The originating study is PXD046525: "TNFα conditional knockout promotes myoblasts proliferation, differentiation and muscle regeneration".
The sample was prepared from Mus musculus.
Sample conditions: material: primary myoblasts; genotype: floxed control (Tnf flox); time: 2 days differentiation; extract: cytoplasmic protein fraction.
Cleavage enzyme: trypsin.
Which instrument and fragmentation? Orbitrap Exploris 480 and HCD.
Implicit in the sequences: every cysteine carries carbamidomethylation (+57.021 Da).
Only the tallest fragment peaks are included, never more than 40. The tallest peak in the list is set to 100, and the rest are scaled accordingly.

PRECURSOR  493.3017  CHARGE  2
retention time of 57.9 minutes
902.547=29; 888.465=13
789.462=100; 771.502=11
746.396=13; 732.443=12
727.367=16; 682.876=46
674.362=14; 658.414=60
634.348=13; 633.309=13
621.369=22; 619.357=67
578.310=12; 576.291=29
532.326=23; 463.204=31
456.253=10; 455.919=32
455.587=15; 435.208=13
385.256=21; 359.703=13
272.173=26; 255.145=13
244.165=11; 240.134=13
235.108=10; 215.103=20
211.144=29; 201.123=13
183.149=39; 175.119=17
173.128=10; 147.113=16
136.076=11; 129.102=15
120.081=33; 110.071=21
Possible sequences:
#1 VDIPSIITK (fairly high)
Formula: C45H80N10O14
Precursor error: +3.3 ppm
Protein match: Sorting nexin-14 (Snx14, Q8BHY8)
Location: 211-219
Measured neutral mass: 984.589 Da
Residues whose order the peaks leave open: V1-D2, P4-T8
What each peak is:
  147.11 y1+
  658.41 y6+
  771.50 y7+
  215.10 b2+
  129.10 y1-H2O+